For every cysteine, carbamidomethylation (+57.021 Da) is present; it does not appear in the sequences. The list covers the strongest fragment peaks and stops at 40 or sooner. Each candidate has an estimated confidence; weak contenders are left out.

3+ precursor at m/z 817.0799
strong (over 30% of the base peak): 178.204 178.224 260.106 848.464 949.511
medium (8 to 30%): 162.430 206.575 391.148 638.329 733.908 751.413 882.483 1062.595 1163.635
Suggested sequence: VCMVYDLYK[GG]TLTPISAAYAR
Assignment confidence: 0.90
Mods: a diglycine remnant of ubiquitin on K9; Molecular formula: C110H173N27O32S2; Calculated mass: 2448.2181 Da; Bond coverage: 8 of 19; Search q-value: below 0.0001; Protein match: Bifunctional purine biosynthesis protein ATIC (ATIC, P31939); Taxon: Homo sapiens; Measured neutral mass: 2448.218 Da
Assignments: 260.106 -> b_2, 391.148 -> b_3, 638.329 -> y_6, 751.413 -> y_7, 848.464 -> y_8, 949.511 -> y_9, 1062.595 -> y_10, 1163.635 -> y_11

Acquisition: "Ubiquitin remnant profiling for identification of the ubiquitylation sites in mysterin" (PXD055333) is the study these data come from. The biological source of the sample is Homo sapiens. Protease: trypsin. Instrument = Orbitrap Fusion Lumos; fragmentation = HCD.